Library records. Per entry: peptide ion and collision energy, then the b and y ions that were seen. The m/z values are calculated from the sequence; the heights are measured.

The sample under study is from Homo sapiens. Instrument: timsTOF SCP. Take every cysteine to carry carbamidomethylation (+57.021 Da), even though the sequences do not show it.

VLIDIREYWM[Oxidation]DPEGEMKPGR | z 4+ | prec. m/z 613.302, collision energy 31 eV
```text
329.19 ... 853 (y3)
387.70 ... 859 (y7++)
441.27 ... 406 (b4)
457.29 ... 458 (y4)
500.75 ... 999 (y9++)
558.26 ... 505 (y10++)
588.33 ... 442 (y5)
631.78 ... 343 (y11++)
717.37 ... 442 (y6)
724.82 ... 515 (y12++)
774.38 ... 494 (b12++)
774.39 ... 193 (y7)
870.87 ... 479 (y14++)
903.44 ... 442 (y8)
948.92 ... 505 (y15++)
1000.49 ... 401 (y9)
1002.56 ... 307 (b8)
1115.52 ... 265 (y10)
```

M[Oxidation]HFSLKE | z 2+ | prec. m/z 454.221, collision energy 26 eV
```text
276.16 ... 947 (y2)
285.10 ... 698 (b2)
432.17 ... 732 (b3)
476.27 ... 792 (y4)
519.20 ... 517 (b4)
623.34 ... 999 (y5)
632.29 ... 663 (b5)
760.38 ... 758 (b6)
760.40 ... 422 (y6)
```

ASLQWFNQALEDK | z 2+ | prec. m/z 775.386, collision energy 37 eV
```text
262.14 ... 999 (y2)
391.18 ... 687 (y3)
504.27 ... 651 (y4)
575.30 ... 410 (y5)
586.30 ... 722 (b5)
817.41 ... 410 (y7)
964.47 ... 731 (y8)
975.47 ... 740 (b8)
```

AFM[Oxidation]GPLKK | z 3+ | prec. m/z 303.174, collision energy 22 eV
```text
275.21 ... 890 (y2)
345.20 ... 760 (y6++)
388.29 ... 999 (y3)
485.34 ... 673 (y4)
542.37 ... 673 (y5)
689.40 ... 858 (y6)
```

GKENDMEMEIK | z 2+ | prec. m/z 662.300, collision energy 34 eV
```text
389.24 ... 776 (y3)
429.21 ... 572 (b4)
520.28 ... 999 (y4)
649.32 ... 213 (y5)
804.32 ... 582 (b7)
935.36 ... 727 (b8)
1009.43 ... 262 (y8)
1064.40 ... 951 (b9)
1177.49 ... 495 (b10)
```

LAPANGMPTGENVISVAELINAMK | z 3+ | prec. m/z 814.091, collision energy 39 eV
```text
278.15 ... 661 (y2)
282.18 ... 577 (b3)
445.24 ... 438 (y8++)
463.23 ... 353 (y4)
467.26 ... 77 (b5)
524.28 ... 822 (b6)
576.32 ... 553 (y5)
655.32 ... 768 (b7)
689.40 ... 538 (y6)
818.44 ... 630 (y7)
889.48 ... 999 (y8)
893.47 ... 822 (y17++)
910.45 ... 192 (b10)
988.55 ... 138 (y9)
1075.58 ... 707 (y10)
1153.53 ... 569 (b12)
1188.67 ... 269 (y11)
1252.60 ... 415 (b13)
```

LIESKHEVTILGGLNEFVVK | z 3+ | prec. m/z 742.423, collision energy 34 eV
```text
419.23 ... 704 (b7++)
453.26 ... 754 (y8++)
468.76 ... 519 (b8++)
519.28 ... 649 (b9++)
538.31 ... 415 (y10++)
575.83 ... 999 (b10++)
594.85 ... 470 (y11++)
632.37 ... 470 (b11++)
689.39 ... 749 (b13++)
735.40 ... 555 (y6)
848.49 ... 285 (y7)
905.51 ... 60 (y8)
962.53 ... 425 (y9)
1037.56 ... 549 (b9)
1075.61 ... 120 (y10)
```

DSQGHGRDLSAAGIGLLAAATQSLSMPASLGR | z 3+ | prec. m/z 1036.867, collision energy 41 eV
```text
345.22 ... 512 (y3)
432.26 ... 671 (y4)
582.23 ... 616 (b6)
600.35 ... 991 (y6)
626.79 ... 887 (b13++)
683.33 ... 959 (b14++)
711.84 ... 519 (b15++)
730.88 ... 983 (y15++)
731.39 ... 496 (y7)
738.33 ... 751 (b7)
768.38 ... 631 (b16++)
818.42 ... 671 (y8)
824.92 ... 616 (b17++)
853.35 ... 80 (b8)
860.44 ... 791 (b18++)
895.96 ... 831 (b19++)
931.48 ... 735 (b20++)
931.50 ... 703 (y9)
982.00 ... 999 (b21++)
1018.53 ... 392 (y10)
1046.03 ... 887 (b22++)
1053.47 ... 543 (b10)
1146.09 ... 616 (b24++)
1189.61 ... 599 (b25++)
1247.64 ... 639 (y12)
1255.13 ... 695 (b26++)
1365.65 ... 408 (b14)
1389.72 ... 256 (y14)
1439.23 ... 400 (b30++)
```